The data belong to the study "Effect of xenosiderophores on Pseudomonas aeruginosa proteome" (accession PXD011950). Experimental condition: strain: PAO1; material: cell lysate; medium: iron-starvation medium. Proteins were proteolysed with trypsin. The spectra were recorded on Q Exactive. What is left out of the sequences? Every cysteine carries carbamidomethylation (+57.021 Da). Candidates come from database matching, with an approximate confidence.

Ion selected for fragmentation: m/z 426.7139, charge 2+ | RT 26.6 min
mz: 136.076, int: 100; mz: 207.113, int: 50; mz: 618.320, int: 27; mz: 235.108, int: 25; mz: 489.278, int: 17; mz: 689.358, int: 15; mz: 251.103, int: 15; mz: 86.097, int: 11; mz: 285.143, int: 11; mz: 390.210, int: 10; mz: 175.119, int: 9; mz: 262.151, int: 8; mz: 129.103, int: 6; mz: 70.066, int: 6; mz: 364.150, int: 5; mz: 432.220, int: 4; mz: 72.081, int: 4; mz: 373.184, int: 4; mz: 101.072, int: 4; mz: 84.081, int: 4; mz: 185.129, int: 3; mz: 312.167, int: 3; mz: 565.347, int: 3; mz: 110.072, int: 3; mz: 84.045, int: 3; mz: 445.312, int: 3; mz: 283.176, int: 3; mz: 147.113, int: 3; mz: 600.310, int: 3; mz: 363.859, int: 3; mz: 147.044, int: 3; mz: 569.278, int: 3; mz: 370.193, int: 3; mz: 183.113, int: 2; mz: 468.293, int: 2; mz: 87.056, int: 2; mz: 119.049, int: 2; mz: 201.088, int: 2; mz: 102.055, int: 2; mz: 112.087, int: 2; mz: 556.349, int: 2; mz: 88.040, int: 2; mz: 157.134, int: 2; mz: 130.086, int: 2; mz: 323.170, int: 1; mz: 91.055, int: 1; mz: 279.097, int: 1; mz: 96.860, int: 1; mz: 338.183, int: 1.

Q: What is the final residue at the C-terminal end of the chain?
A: Arginine, R.

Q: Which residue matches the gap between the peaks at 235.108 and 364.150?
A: The step is 129.042; glutamate (E) has residue mass 129.043 and matches it.

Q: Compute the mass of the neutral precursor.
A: 851.413 Da, where the mass equals 2 times (m/z − 1.00728).

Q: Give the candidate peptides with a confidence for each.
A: YAEVQSR (0.99)

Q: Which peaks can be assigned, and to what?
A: [(72.081, "immonium V"), (84.045, "immonium E-18"), (101.072, "immonium Q"), (102.055, "immonium E"), (112.087, "immonium R-17"), (136.076, "immonium Y"), (175.119, "y1"), (201.088, "internal AE"), (207.113, "a2"), (235.108, "b2"), (262.151, "y2"), (364.150, "b3"), (373.184, "y3-17"), (390.210, "y3"), (489.278, "y4"), (600.310, "y5-18"), (618.320, "y5"), (689.358, "y6")]

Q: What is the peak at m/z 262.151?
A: The peak at m/z 262.151 is y2: the last 2 residues (SR), charge 1+.

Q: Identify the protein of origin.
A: oligopeptidase A (prlC, Q9I765), residues 154 to 160.

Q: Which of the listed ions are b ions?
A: b2 and b3.